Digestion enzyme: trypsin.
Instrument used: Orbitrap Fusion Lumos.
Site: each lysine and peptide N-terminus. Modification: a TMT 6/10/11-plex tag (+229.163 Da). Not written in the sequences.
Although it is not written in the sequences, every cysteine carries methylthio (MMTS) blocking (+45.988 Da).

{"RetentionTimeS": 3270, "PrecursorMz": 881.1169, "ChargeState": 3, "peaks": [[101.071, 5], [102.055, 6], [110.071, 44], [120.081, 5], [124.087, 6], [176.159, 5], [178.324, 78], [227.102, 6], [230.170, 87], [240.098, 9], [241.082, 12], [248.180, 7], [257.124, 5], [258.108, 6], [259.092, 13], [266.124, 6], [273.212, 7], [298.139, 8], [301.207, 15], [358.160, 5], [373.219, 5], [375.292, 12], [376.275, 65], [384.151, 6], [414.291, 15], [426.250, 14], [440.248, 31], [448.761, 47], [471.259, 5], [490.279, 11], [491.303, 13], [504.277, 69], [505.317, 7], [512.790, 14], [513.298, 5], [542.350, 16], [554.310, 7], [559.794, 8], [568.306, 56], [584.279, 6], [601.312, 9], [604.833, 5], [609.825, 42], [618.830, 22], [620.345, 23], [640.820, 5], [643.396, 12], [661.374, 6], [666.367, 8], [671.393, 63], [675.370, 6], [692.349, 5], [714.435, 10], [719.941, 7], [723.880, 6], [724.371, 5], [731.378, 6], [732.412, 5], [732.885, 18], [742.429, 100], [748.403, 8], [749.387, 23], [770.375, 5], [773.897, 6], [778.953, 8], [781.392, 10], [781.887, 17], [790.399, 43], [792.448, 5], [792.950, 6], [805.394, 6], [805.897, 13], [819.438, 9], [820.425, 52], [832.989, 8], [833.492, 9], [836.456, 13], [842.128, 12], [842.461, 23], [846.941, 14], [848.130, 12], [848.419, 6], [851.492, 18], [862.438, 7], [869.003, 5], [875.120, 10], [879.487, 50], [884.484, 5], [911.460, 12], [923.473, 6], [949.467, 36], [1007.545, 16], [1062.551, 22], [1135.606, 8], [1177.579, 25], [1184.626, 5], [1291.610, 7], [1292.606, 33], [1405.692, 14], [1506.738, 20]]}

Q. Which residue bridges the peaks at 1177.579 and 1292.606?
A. Subtraction gives 115.027, which matches the residue mass of aspartate (D) (115.027).

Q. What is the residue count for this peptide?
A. It contains 19 residues.

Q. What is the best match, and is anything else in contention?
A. ALQEAHQQTLDDLQ(deam)AEEDK (confidence 99%)

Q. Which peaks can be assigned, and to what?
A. 101.071 is imm Q | 102.055 is imm E | 110.071 is imm H | 230.170 is intact tag | 240.098 is internal QE-H2O | 241.082 is internal EE-H2O | 257.124 is internal QQ | 258.108 is internal QE | 259.092 is internal EE | 266.124 is internal HQ | 273.212 is a1 | 301.207 is b1 | 358.160 is internal DLQ(deam) | 376.275 is y1 | 414.291 is b2 | 440.248 is b6^2 | 471.259 is internal QQTL | 491.303 is y2 | 504.277 is b7^2 | 542.350 is b3 | 559.794 is b8-NH3^2 | 568.306 is b8^2 | 609.825 is b9-H2O^2 | 618.830 is b9^2 | 620.345 is y3 | 643.396 is a4 | 666.367 is b10-H2O^2 | 671.393 is b4 | 675.370 is b10^2 | 714.435 is a5 | 723.880 is b11-H2O^2 | 724.371 is b11-NH3^2 | 731.378 is y4-H2O | 732.885 is b11^2 | 742.429 is b5 | 749.387 is y4 | 781.392 is b12-H2O^2 | 781.887 is b12-NH3^2 | 790.399 is b12^2 | 820.425 is y5 | 846.941 is b13^2 | 851.492 is a6 | 875.120 is precursor-H2O^3 | 879.487 is b6 | 911.460 is b14^2 | 949.467 is y6 | 1007.545 is b7 | 1062.551 is y7 | 1135.606 is b8 | 1177.579 is y8 | 1292.606 is y9 | 1405.692 is y10 | 1506.738 is y11

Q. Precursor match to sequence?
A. Computed m/z 881.1168, giving +0.2 ppm error.

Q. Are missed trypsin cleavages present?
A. No, none.

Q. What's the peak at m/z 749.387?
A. At m/z 749.387: y4, corresponding to the last 4 residues (EEDK), charge 1+.

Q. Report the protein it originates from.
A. Myosin-2 (Myh2, G3UW82), residues 1005 to 1023 (other genes whose proteins hold it: 4).